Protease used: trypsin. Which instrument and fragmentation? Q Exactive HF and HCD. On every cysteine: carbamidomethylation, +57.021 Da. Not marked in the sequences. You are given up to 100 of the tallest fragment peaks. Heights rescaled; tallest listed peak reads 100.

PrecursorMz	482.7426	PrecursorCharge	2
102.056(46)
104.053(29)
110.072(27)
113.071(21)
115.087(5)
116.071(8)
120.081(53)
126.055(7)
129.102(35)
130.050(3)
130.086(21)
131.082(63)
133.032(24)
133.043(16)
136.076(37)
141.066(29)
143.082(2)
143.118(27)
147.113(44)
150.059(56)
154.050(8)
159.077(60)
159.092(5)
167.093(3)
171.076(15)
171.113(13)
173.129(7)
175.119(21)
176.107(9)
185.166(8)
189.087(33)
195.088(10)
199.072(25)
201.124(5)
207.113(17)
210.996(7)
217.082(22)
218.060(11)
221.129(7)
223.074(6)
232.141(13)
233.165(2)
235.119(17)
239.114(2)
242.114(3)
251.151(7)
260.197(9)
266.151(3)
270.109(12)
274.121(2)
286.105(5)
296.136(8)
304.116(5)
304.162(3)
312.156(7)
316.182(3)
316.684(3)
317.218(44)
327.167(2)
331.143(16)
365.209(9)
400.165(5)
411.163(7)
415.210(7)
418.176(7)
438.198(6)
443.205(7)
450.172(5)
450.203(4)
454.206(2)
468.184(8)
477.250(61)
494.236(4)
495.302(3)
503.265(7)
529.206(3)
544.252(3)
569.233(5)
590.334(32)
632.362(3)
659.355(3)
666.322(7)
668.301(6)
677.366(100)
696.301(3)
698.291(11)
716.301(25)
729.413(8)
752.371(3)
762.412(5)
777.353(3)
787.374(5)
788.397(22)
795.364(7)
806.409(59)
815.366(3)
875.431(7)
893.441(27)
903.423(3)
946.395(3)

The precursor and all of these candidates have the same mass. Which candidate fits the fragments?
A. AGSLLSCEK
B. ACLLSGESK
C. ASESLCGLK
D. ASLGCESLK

Option C: ASESLCGLK. Tally of matched b and y ions: 2 for A, 2 for B, 9 for C and 5 for D.

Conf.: firm, 99%
Peaks accounted for: 102.056 is immonium E | 129.102 is y1-H2O | 130.086 is y1-NH3 | 131.082 is a2 | 133.043 is immonium C(cam) | 141.066 is b2-H2O | 147.113 is y1 | 159.077 is b2 | 260.197 is y2 | 270.109 is b3-H2O | 286.105 is int(SES-H2O) | 304.116 is int(SES) | 317.218 is y3 | 331.143 is int(LCG) | 418.176 is int(SLCG) | 477.250 is y4 | 590.334 is y5 | 659.355 is y6-H2O | 677.366 is y6 | 788.397 is y7-H2O | 806.409 is y7 | 875.431 is y8-H2O | 893.441 is y8